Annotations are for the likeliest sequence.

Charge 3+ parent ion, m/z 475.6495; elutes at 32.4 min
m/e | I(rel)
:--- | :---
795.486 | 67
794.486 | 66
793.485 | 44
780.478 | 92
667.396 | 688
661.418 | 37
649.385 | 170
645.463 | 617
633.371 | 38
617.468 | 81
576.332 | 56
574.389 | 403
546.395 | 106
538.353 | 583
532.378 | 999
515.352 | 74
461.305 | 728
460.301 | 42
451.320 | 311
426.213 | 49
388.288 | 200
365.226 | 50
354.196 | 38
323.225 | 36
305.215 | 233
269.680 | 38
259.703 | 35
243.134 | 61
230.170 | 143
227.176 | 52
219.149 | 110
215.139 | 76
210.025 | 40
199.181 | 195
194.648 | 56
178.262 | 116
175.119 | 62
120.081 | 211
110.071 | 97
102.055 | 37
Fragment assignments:
mz,ion
451.320,y1+ +K[+304.2071]
538.353,y2+ +S
269.680,y2++
667.396,y3+ +E
780.478,y4+ +I
532.378,b2+ +VK[+304.2071]
645.463,b3+ +L
649.385,y3-H2O+
515.352,b2-NH3+
617.468,a3+
199.181,internal-LI-CO
215.139,internal-IE-CO
227.176,internal-LI
243.134,internal-IE
546.395,internal-K[+304.2071]L
102.055,E immonium
305.215,intact tag
Sequences that fit:
- VK[+304.2071]LIESK[+304.2071] (confidence 98%)
Modifications: a TMTpro tag on K2 and a TMTpro tag on K7
Monoisotopic mass: 1423.9259 Da
Explained intensity: 62%
Backbone bonds with an ion: 5 of 6
Observed mass: 1423.927 Da
Order not fixed by the main ion series: V1-K2

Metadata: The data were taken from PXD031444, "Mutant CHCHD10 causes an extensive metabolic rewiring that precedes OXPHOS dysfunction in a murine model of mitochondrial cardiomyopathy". Origin (species): Mus musculus. The digest was prepared with trypsin. These are HCD spectra acquired on Orbitrap Fusion Lumos.